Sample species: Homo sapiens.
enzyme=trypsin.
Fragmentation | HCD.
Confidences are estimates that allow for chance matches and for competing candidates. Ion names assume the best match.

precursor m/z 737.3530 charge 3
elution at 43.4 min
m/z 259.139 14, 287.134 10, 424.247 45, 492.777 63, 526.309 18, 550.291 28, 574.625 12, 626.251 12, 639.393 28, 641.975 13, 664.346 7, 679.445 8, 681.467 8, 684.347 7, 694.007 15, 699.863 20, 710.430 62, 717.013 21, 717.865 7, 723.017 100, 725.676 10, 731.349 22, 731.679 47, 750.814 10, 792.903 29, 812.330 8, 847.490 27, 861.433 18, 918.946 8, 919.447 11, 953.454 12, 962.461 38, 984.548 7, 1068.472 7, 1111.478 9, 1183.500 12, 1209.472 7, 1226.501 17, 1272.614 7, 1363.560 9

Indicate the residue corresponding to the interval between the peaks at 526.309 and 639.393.
Measured gap 113.084 versus residue mass 113.084: a match to leucine or isoleucine (L/I).

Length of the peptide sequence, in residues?
Peptide length = 19 residues.

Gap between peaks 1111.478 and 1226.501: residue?
That is a gap of 115.023, so it matches aspartate (D) (residue mass 115.027).

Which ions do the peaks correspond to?
526.309 y4, 639.393 y5, 710.430 y6, 847.490 y7, 424.247 y7++, 984.548 y8, 492.777 y8++, 550.291 y9++, 664.346 y11++, 699.863 y12++, 792.903 y13++, 861.433 y14++, 918.946 y15++, 962.461 y16++, 641.975 y16+++, 694.007 y18+++, 287.134 b3, 626.251 b6, 812.330 b7, 1111.478 b10, 1226.501 b11, 1363.560 b12, 750.814 b13++, 953.454 y16-H2O++, 259.139 a3, 731.349 p-H2O+++, 731.679 p-NH3+++, 919.447 y15++ M+1

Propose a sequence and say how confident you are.
(carb)-SGVSDHWALDDHHALHLTR
Conf.: 99%